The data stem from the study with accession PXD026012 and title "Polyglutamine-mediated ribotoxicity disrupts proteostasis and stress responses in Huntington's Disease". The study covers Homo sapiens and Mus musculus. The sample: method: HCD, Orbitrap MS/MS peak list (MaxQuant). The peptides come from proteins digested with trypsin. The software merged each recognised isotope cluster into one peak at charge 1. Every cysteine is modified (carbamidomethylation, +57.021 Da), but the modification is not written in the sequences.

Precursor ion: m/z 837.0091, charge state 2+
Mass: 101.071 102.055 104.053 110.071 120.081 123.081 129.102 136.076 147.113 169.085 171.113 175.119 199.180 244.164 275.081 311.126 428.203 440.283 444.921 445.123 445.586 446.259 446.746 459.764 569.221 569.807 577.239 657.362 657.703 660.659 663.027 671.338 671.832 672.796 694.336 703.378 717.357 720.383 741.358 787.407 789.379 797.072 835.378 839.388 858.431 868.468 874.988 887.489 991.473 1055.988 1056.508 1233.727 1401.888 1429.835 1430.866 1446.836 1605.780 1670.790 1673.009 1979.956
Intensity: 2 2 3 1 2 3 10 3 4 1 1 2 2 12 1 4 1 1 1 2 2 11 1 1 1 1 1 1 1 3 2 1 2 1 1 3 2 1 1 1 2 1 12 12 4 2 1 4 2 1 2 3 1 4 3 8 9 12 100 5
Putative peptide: LIPAPRGTGIVSAPVPK
Match confidence: highly likely, 90%
Other contenders: none close
Mods: none; Share of listed intensity explained: 51%; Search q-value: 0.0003; Precursor neutral mass: 1672.004 Da; Stretches of unproven order: P3-A13, P14-V15
Peak labels:
* 147.113 = y(1)+
* 244.164 = y(2)+
* 440.283 = y(4)+
* 1446.836 = y(15)+
* 1233.727 = b(13)+
* 1429.835 = b(15)+
* 129.102 = y(1)-H2O+
* 199.180 = a(2)+
* 1673.009 = precursor+